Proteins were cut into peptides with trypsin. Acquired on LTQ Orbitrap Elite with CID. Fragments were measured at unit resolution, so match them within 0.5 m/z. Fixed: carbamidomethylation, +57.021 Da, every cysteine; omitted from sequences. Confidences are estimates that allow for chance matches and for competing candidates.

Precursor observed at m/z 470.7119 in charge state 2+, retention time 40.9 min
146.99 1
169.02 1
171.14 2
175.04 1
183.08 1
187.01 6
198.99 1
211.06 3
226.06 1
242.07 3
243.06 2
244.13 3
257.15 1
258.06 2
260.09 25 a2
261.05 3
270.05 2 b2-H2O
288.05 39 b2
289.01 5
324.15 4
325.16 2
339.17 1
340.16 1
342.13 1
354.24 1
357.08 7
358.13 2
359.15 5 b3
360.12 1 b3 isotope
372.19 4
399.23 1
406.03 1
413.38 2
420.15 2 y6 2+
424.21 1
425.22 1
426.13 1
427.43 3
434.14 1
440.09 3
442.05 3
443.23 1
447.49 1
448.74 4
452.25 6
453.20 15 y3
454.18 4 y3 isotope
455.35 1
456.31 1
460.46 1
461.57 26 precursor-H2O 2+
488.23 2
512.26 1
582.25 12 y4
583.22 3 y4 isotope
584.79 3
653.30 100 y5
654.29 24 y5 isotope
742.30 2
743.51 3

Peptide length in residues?
The peptide has 7 residues.

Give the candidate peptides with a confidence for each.
#1 TWAEYDR [0.98]